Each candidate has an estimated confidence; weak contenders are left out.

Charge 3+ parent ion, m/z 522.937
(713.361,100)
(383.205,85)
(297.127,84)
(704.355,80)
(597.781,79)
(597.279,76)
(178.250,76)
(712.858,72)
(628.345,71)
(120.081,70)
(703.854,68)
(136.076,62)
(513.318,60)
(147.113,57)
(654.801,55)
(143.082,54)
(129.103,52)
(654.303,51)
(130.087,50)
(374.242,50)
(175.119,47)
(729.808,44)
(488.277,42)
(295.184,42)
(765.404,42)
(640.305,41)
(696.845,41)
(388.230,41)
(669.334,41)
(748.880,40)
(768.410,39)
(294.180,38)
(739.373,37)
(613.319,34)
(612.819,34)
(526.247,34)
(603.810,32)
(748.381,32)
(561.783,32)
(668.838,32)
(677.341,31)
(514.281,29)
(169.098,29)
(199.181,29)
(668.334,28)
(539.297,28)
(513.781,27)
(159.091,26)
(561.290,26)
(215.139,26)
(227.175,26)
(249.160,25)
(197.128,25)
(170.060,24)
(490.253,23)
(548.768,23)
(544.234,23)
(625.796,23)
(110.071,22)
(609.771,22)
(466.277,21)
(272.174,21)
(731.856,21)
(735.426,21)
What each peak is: 147.113 is y1 +K, 374.242 is y4 +GGI, 539.297 is y11(2+), 612.819 is y12(2+) +F, 677.341 is y13(2+) +E, 712.858 is y14(2+) +A, 748.381 is y15(2+) +A, 143.082 is b2 +AA, 129.103 is y1-H2O, 130.087 is y1-NH3, 603.810 is y12-H2O(2+), 668.334 is y13-H2O(2+), 668.838 is y13-NH3(2+), 703.854 is y14-H2O(2+), 704.355 is y14-NH3(2+), 739.373 is b8-H2O, 120.081 is imm(F), 613.319 is y12(2+) iso1, 669.334 is y13-NH3(2+) iso1, 713.361 is y14(2+) iso1, 748.880 is y15(2+) iso1
Assignment: AAAEFGIPVIADGGIK with a potassium ion in place of a proton (+37.956 Da); the site is not settled
Estimated confidence: low
Observed mass: 1565.789 Da

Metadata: Species: Moorella thermoacetica ATCC 39073. Sample details: strain: ATCC 39073. Enzymatic digestion was performed using trypsin. Measured on Orbitrap Fusion Lumos (HCD).